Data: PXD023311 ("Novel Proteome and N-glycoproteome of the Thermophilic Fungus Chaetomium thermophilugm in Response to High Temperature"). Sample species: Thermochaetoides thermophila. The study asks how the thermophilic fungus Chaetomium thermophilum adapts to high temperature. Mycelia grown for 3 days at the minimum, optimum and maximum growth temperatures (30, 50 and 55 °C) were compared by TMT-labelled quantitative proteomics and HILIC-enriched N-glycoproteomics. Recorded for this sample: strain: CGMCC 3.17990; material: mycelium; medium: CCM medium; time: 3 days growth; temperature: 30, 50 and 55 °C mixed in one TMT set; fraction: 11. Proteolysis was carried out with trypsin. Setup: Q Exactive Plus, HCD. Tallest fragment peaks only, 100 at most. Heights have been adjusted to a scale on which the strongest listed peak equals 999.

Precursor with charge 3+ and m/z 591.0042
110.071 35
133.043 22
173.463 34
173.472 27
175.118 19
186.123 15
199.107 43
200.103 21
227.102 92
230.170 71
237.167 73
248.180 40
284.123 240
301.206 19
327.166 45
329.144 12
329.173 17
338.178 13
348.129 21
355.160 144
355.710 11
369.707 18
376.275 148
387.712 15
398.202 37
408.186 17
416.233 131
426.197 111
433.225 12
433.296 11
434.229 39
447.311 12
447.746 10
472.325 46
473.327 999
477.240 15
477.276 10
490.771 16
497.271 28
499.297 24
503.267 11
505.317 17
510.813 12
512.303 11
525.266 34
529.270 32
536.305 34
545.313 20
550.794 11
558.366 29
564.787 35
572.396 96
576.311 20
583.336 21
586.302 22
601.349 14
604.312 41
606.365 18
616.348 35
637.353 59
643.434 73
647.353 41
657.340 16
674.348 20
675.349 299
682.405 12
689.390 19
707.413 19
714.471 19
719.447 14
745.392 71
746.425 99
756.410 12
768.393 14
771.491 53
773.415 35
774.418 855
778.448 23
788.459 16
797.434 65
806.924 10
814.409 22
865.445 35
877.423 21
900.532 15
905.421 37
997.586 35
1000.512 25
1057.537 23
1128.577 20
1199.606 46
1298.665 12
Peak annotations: y1+ +K(tmt) 376.275 | y2+ +E 505.317 | y3+ +T 606.365 | y4+ +T 707.413 | y5+ +A 778.448 | b3+ +(tmt)-GPQ 512.303 | b4+ +A 583.336 | b5+ +V 682.405 | b6+ +D 797.434 | intact tag 230.170
Putative IDs:
1) (tmt)-GPQAVDPVATTEK(tmt)	0.90
Molecular formula: C72[13C]8H133N17[15N]2O25
Theoretical neutral mass: 1769.9929 Da
Share of listed intensity explained: 8%
Bond coverage: 9 of 12
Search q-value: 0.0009
Protein's organism: Chaetomium thermophilum
Precursor neutral mass: 1769.991 Da
Order not fixed by the main ion series: G1-Q3, P7-V8
Further peaks fit a co-eluting peptide: (tmt)-VSEAEC(cam)PMTC(cam)K(tmt) [z=3] - y2+ 536.305 | b3+ 545.313 | b4+ 616.348 | y3+ 637.353 | b5+ 745.392 | y4+ 768.393 | y5+ 865.445 | b6+ 905.421